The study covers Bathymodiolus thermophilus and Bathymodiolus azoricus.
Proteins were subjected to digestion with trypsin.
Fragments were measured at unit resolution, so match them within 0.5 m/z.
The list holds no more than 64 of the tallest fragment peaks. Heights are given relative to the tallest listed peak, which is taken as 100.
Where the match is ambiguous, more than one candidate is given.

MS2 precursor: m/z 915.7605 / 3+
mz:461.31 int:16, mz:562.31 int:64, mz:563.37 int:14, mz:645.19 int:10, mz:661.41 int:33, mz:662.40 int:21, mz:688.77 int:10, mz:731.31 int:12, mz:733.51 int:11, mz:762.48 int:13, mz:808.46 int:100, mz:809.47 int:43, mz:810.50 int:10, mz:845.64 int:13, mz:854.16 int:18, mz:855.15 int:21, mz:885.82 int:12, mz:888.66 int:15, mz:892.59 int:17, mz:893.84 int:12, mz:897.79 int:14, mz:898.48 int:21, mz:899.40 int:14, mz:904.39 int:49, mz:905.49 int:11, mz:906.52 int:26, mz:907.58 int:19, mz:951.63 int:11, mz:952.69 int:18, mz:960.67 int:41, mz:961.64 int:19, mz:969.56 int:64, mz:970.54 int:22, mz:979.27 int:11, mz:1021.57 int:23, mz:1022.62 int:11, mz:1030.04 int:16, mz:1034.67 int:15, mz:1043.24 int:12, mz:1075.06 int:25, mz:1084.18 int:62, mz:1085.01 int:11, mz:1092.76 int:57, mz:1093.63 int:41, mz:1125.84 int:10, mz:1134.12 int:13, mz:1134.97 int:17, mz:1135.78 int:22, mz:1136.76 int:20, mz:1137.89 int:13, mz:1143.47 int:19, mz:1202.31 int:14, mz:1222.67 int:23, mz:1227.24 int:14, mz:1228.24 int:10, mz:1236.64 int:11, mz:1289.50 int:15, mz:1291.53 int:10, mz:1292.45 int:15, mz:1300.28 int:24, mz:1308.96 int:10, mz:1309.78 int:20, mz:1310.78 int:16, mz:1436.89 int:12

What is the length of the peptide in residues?
The peptide has 23 residues.

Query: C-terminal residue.
Lysine, symbol K.

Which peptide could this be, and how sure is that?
{"IDDENTTDKQEFSSNNVFVTWQK": 0.99}

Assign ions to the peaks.
808.46 [y6], 969.56 [b17 2+], 562.31 [y4], 1092.76 [b19 2+], 904.39 [b8], 809.47 [y6 M+1], 960.67 [b17-H2O 2+], 661.41 [y5], 1300.28 [b22 2+], 1021.57 [y8], 1222.67 [y10], 1309.78 [y11], 1143.47 [b10-NH3 or b20 2+], 907.58 [y7], 461.31 [y3], 1310.78 [y11 M+1], 1289.50 [b11], 563.37 [y4 M+1], 1227.24 [b21-H2O 2+], 1134.12 [b20-H2O 2+], 762.48 [b13 2+], 1043.24 [b18 2+], 905.49 [b8 M+1], 979.27 [y16 2+], 1022.62 [y8 M+1]

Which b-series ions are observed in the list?
b8, b11, b13, b17, b18, b19 and b22.

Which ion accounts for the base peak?
The ion at m/z 808.46 is y6, corresponding to the last 6 residues (FVTWQK), charge 1+.